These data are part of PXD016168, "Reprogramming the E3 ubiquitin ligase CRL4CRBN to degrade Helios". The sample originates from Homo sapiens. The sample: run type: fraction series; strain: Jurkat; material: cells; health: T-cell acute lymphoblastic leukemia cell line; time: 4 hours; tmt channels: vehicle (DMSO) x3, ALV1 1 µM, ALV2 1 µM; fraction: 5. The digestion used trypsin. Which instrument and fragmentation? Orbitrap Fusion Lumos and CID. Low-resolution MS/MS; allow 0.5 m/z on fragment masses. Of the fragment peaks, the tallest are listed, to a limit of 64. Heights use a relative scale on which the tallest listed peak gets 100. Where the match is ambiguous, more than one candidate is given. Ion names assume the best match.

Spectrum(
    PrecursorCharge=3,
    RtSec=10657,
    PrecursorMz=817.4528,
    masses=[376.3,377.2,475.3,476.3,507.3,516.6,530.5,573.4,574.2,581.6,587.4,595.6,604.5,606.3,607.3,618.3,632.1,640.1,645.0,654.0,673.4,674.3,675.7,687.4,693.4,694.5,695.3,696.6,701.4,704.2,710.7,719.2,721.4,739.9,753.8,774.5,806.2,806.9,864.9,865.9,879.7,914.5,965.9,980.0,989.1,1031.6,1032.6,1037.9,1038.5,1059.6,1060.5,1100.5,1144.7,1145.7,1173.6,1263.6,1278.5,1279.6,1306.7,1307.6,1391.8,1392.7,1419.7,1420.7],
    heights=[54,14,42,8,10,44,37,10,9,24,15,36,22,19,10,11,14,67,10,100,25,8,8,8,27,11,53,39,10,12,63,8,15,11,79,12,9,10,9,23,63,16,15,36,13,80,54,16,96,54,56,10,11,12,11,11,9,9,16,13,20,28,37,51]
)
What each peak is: 376.3 is y1, 475.3 is y2, 606.3 is y3, 693.4 is y4, 1031.6 is y7, 516.6 is y7 2+, 1144.7 is y8, 1060.5 is y18 2+, 673.4 is b5, 774.5 is b6, 604.5 is b10 2+, 1306.7 is b11, 654.0 is b11 2+, 1419.7 is b12, 710.7 is b12 2+, 879.7 is b15 2+, 1037.9 is b18 2+, 595.6 is b10-H2O 2+, 645.0 is b11-H2O 2+, 701.4 is y11 2+ or b12-H2O 2+, 377.2 is y1 isotope, 476.3 is y2 isotope, 607.3 is y3 isotope, 674.3 is b5 isotope, 694.5 is y4 isotope, 1032.6 is y7 isotope, 1307.6 is b11 isotope
Peptide: [TMT6plex]-TSGVVTS[Formyl]C[Carbamidomethyl]TGVLPQLSMVK[TMT6plex] (0.65); or [TMT6plex]-TSGVVTSC[Carbamidomethyl]T[Formyl]GVLPQLSMVK[TMT6plex] (0.15); or [TMT6plex]-TSGVVT[Formyl]SC[Carbamidomethyl]TGVLPQLSMVK[TMT6plex] (0.05)
Protein's organism: Homo sapiens; Neutral mass: 2449.337 Da